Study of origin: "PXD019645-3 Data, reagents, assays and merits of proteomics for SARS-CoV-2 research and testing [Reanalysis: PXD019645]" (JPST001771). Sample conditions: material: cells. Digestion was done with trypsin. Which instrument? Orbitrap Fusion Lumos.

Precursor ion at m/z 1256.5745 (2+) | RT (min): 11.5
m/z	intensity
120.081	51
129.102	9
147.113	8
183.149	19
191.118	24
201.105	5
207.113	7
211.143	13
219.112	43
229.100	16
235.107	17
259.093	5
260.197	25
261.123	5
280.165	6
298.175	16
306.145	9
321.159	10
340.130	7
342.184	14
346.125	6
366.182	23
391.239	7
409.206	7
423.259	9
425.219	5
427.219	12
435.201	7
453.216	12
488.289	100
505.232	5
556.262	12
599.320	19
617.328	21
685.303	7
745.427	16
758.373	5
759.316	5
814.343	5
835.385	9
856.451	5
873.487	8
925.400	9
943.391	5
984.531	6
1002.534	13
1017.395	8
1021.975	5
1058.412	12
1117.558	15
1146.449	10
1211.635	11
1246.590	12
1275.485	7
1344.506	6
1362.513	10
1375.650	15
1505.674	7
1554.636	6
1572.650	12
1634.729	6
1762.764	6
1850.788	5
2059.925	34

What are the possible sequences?
FAFSPLSEEEEEDEQKEPMLK
Confidence in the match: 0.99

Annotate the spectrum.
120.081: imm. F, 129.102: y1-H2O, 147.113: y1, 183.149: int. PL-CO, 191.118: a2, 201.105: b2-H2O, 207.113: int. FS-CO, 211.143: int. PL, 219.112: b2, 229.100: int. PM, 235.107: int. FS, 259.093: int. EE, 260.197: y2, 280.165: int. SPL-H2O, 298.175: int. SPL, 306.145: int. AFS, 342.184: int. PML, 346.125: int. SEE, 366.182: b3, 391.239: y3, 425.219: a4, 427.219: int. PLSE, 435.201: b4-H2O, 453.216: b4, 488.289: y4, 556.262: int. PLSEE, 599.320: y5-H2O, 617.328: y5, 685.303: int. PLSEEE, 745.427: y6, 856.451: y7-NH3, 873.487: y7, 925.400: y15²⁺, 984.531: y8-H2O, 1002.534: y8, 1021.975: y17-NH3²⁺, 1117.558: y9, 1246.590: y10, 1375.650: y11, 1762.764: y14, 2059.925: y17